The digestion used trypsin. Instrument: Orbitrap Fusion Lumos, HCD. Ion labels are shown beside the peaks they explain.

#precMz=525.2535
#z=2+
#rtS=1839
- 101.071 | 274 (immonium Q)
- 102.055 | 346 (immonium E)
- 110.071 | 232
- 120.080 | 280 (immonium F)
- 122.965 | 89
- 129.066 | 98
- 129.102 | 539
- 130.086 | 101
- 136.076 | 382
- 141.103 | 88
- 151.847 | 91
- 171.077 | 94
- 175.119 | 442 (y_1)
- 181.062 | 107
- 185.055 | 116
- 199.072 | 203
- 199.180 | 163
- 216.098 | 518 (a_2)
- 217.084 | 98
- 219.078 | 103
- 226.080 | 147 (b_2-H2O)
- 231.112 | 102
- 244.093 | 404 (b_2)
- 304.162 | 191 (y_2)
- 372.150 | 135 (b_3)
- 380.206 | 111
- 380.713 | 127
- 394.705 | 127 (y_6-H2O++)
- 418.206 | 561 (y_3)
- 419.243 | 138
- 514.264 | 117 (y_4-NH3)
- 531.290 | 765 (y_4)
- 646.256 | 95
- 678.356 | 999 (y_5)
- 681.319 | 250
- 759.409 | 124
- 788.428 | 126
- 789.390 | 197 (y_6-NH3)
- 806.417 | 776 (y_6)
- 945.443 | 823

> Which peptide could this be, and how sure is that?
1) NEQFLNER 0.99